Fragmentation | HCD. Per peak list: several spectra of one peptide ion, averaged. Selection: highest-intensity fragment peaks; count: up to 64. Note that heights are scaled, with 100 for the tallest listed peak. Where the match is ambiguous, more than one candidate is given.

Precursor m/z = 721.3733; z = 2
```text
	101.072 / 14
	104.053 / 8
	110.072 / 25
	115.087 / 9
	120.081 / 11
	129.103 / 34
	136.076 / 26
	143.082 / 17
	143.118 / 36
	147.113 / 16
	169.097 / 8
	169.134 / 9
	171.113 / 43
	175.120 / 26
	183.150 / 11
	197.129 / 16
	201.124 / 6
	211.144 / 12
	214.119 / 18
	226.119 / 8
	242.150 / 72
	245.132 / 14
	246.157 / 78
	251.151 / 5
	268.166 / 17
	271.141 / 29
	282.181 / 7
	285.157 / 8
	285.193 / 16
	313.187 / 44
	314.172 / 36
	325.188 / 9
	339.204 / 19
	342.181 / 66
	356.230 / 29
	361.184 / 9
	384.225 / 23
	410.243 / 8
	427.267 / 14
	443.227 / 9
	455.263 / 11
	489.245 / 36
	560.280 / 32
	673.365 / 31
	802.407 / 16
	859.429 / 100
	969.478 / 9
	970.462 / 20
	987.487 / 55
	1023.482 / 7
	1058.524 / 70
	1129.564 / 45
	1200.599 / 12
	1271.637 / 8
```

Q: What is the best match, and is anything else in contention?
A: GIAAAAQGELAGADAR [99%]

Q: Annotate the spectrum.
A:
  175.120 y(1) +R
  246.157 y(2) +A
  361.184 y(3) +D
  489.245 y(5) +GA
  560.280 y(6) +A
  673.365 y(7) +L
  802.407 y(8) +E
  859.429 y(9) +G
  987.487 y(10) +Q
  1058.524 y(11) +A
  1129.564 y(12) +A
  1200.599 y(13) +A
  1271.637 y(14) +A
  171.113 b(2) +GI
  242.150 b(3) +A
  313.187 b(4) +A
  384.225 b(5) +A
  455.263 b(6) +A
  969.478 y(10)-H2O
  970.462 y(10)-NH3
  143.118 a(2)
  285.193 a(4)
  356.230 a(5)
  427.267 a(6)
  115.087 internal AA-CO
  143.082 internal AA
  214.119 internal AAA
  271.141 internal AAQ
  285.157 internal AAAA
  314.172 internal ELA
  342.181 internal AAAQ
  101.072 Imm-Q

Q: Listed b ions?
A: b2, b3, b4, b5 and b6.

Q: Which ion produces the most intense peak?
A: The peak at m/z 859.429 comes from y(9), that is, the last 9 residues (GELAGADAR), charge 1+.